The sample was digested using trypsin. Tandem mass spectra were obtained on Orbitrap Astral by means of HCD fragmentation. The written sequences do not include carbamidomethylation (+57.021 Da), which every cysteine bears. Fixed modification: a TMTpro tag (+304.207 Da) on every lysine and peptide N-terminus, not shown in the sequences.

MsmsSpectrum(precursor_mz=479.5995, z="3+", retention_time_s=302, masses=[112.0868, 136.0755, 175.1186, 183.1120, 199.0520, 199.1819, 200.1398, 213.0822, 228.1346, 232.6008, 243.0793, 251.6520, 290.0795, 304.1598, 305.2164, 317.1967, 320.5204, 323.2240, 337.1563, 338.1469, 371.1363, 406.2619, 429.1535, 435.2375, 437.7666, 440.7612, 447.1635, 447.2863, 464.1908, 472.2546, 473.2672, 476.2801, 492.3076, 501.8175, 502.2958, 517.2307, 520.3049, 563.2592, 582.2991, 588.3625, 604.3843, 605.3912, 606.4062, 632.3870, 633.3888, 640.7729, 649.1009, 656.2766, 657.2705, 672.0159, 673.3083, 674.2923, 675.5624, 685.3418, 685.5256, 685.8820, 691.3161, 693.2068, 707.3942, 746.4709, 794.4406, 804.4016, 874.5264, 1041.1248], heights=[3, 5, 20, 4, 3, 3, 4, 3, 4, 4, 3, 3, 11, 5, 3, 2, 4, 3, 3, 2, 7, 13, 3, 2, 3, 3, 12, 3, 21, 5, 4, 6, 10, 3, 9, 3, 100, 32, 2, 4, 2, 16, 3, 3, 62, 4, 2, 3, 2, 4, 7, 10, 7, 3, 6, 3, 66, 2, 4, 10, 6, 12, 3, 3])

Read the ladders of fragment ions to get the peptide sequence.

Precursor record: m/z 479.5995 | charge 3+ | neutral mass 1435.777 Da.

We read the y series from the C-terminus, starting from water plus a proton (19.018):
y1 175.1186: +156.1008 = R
y2 304.1598: +129.0412 = E
y3 464.1908: +160.0310 = C(+57.02)
y4 563.2592: +99.0684 = V
y5 691.3161: +128.0569 = Q
y6 804.4016: +113.0855 = L/I
Delta mass, final y ion to intact peptide (MH+): 632.38 = unidentified residues

The b-ion series, read from the N-terminus, with a start of 1.007 (one proton):
b1 406.2619: +405.2546 = T with the terminal +304.21
b2 520.3049: +114.0430 = N
b3 633.3888: +113.0839 = L/I
b4 746.4709: +113.0821 = L/I
b5 874.5264: +128.0555 = Q

The matching peptide is TNLLQVCER; 1435.778 Da is its calculated mass. Caveat: nothing in these steps tells L from I.

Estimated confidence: 0.99
Interpreted peaks: 112.0868 = immonium R-NH3, 175.1186 = y1, 200.1398 = NL-CO internal, 228.1346 = NL internal, 232.6008 = y3^2, 290.0795 = CE internal, 304.1598 = y2, 305.2164 = intact tag, 337.1563 = y5-H2O^2, 406.2619 = b1, 447.1635 = y3-NH3, 464.1908 = y3, 492.3076 = a2, 502.2958 = b2-H2O, 520.3049 = b2, 563.2592 = y4, 605.3912 = a3, 633.3888 = b3, 673.3083 = y5-H2O, 674.2923 = y5-NH3, 691.3161 = y5, 746.4709 = b4, 804.4016 = y6, 874.5264 = b5